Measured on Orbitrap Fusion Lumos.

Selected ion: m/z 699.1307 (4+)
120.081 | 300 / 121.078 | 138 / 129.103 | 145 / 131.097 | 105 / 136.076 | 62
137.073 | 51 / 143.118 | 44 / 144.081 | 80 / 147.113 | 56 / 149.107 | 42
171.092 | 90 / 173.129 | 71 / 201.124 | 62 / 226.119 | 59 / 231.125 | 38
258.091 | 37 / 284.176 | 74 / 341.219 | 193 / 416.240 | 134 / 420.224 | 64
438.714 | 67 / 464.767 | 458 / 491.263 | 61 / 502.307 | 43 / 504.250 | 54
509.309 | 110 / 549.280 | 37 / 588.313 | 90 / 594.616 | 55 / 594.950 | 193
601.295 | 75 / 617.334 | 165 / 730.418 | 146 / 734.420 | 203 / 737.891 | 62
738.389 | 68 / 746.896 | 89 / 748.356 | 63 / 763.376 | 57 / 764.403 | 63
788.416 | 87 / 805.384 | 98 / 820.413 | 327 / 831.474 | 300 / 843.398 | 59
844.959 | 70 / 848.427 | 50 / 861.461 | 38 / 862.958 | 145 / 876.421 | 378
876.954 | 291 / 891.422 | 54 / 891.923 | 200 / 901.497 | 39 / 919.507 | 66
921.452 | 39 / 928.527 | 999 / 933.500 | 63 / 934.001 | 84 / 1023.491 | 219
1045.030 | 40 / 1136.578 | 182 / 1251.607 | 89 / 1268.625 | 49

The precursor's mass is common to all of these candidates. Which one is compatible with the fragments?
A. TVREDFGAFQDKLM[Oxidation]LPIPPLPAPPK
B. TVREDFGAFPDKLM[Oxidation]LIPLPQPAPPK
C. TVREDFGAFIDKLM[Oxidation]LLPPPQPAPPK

Result: C, TVREDFGAFIDKLM[Oxidation]LLPPPQPAPPK. b and y ions that find a matching peak: 10 for A, 12 for B and 21 for C.

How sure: near certain, 99%
Assignments:
* 120.081 = immonium F
* 129.103 = y1-H2O
* 147.113 = y1
* 173.129 = a2
* 201.124 = b2
* 226.119 = internal-PQ
* 341.219 = y3
* 416.240 = y8++
* 420.224 = internal-PPPQ
* 438.714 = b8++
* 464.767 = y9++
* 491.263 = internal-PPQPA
* 502.307 = internal-KLM[Oxidation]L
* 504.250 = internal-DKLM[Oxidation]
* 509.309 = y5
* 588.313 = internal-PPPQPA
* 601.295 = b5
* 734.420 = y7
* 737.891 = b13-H2O++
* 738.389 = b13-H2O++ isotope
* 746.896 = b13++
* 748.356 = b6
* 805.384 = b7
* 820.413 = b14++
* 831.474 = y8
* 848.427 = a8
* 876.421 = b8
* 876.954 = b15++
* 928.527 = y9
* 933.500 = b16++
* 934.001 = b16++ isotope
* 1023.491 = b9
* 1136.578 = b10
* 1251.607 = b11